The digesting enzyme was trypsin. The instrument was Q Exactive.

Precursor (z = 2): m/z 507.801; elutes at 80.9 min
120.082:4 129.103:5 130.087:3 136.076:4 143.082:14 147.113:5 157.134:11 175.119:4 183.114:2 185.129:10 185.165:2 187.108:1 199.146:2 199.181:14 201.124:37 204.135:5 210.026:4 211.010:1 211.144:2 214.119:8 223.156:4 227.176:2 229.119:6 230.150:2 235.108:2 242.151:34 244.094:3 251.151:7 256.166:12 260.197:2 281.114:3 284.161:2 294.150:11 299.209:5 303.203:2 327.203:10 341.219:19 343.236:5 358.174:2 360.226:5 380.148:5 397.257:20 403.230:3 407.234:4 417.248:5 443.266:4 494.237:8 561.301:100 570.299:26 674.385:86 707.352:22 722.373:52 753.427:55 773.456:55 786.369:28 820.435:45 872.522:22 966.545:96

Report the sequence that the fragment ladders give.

At charge 2+, a precursor m/z of 507.801 gives a neutral mass of 1013.587 Da.

y ladder, starting at 19.018 for water plus a proton, read from the C-terminus:
y1 147.113: +128.095 = K
y2 204.135: +57.022 = G
y3 303.203: +99.068 = V
y4 360.226: +57.023 = G
y5 417.248: +57.022 = G
y7 561.301: +144.053 = a gap that may be G + S (this step gives no order)
y8 674.385: +113.084 = L/I
y9 773.456: +99.071 = V
y10 872.522: +99.066 = V
Delta (MH+ - last y): 142.07 = tentatively A + A

b series, N-terminal residue first, counted from a proton (1.007):
b(n) 143.082: +142.075 = tentatively A + A
b(n) 242.151: +99.069 = V
b(n) 341.219: +99.068 = V

Reading, N- to C-terminus: [142.075]VVL[144.053]GGVGK (unresolved stretches are given as masses). Read L as L or I.

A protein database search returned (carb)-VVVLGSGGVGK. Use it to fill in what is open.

- (carb)-V: calculated 142.074, observed 142.075
- GS: calculated 144.053, observed 144.053
Peptide mass: 1013.587 Da (calculated).

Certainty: 85%
Identified fragments: 147.113 -> y1 | 204.135 -> y2 | 303.203 -> y3 | 360.226 -> y4 | 417.248 -> y5 | 561.301 -> y7 | 674.385 -> y8 | 773.456 -> y9 | 872.522 -> y10 | 143.082 -> b1 | 242.151 -> b2 | 341.219 -> b3 | 129.103 -> y1-H2O | 130.087 -> y1-NH3 | 187.108 -> y2-NH3 | 214.119 -> internal GGV